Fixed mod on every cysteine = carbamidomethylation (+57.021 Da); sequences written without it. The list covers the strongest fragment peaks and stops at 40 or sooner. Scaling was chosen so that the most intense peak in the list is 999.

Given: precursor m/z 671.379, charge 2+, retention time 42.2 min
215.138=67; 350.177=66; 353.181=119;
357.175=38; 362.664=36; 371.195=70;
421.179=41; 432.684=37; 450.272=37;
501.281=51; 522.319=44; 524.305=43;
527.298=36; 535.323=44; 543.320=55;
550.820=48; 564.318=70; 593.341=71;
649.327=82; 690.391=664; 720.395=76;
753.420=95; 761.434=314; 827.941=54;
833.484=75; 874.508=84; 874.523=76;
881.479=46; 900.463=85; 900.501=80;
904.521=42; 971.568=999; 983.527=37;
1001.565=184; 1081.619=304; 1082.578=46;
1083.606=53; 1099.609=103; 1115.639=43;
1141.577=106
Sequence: EIQPLAPFLASR, firm
Modified residues: none; Chemical formula: C62H100N16O17; Explained intensity: 61%; Protein: Erythromycin esterase family protein (CCNA_00910, A0A0H3C6M4); Measured neutral mass: 1340.743 Da; Order taken from the database: E1-I2, F8-R12
Ion assignments:
215.138=67 <a2>; 350.177=66 <?>; 353.181=119 <b3-H2O>;
357.175=38 <?>; 362.664=36 <?>; 371.195=70 <b3>;
421.179=41 <?>; 432.684=37 <?>; 450.272=37 <?>;
501.281=51 <?>; 522.319=44 <?>; 524.305=43 <?>;
527.298=36 <?>; 535.323=44 <?>; 543.320=55 <?>;
550.820=48 <?>; 564.318=70 <?>; 593.341=71 <y5>;
649.327=82 <?>; 690.391=664 <y6>; 720.395=76 <?>;
753.420=95 <?>; 761.434=314 <y7>; 827.941=54 <?>;
833.484=75 <?>; 874.508=84 <y8>; 874.523=76 <?>;
881.479=46 <?>; 900.463=85 <?>; 900.501=80 <?>;
904.521=42 <?>; 971.568=999 <y9>; 983.527=37 <?>;
1001.565=184 <?>; 1081.619=304 <y10-H2O>; 1082.578=46 <y10-NH3>;
1083.606=53 <?>; 1099.609=103 <y10>; 1115.639=43 <?>;
1141.577=106 <?>

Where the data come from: Origin (species): Caulobacter vibrioides NA1000. Conditions of this sample: strain: NA1000; material: whole cells. The proteins were cleaved with trypsin. Acquisition was done on timsTOF Pro.